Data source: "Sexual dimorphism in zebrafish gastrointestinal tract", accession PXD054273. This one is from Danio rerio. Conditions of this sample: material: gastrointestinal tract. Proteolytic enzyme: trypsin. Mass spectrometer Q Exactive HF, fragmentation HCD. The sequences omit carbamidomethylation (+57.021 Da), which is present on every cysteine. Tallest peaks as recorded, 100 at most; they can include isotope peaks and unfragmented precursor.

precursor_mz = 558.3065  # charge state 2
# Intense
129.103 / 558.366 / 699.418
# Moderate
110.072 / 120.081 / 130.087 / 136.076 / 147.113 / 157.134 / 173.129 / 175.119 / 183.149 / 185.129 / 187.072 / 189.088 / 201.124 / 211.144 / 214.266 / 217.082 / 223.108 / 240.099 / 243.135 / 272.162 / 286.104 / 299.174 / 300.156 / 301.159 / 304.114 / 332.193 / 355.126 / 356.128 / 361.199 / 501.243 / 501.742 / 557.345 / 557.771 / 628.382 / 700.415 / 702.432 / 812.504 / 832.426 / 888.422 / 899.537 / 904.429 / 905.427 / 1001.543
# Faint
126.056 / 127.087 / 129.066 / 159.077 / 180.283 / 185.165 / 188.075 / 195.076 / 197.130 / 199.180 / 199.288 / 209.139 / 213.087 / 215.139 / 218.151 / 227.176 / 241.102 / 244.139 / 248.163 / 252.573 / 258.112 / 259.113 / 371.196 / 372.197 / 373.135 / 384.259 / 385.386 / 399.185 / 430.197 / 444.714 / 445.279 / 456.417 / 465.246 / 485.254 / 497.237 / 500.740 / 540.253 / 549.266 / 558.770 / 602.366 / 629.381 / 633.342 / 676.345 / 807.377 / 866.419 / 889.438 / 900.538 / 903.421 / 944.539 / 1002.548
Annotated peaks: 175.119 y1, 189.088 a2, 217.082 b2, 272.162 internal SIA, 286.104 b3-18, 304.114 b3, 399.185 b4-18, 628.382 y6, 629.381 y6+i, 699.418 y7, 700.415 y7+i, 812.504 y8, 899.537 y9, 900.538 y9+i
Match: SESIAAPVSVR
Confidence in the match: 99%
Competing matches: none in contention
Molecular formula: C47H82N14O17; Bond coverage: 5 of 10; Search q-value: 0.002; Organism: Danio rerio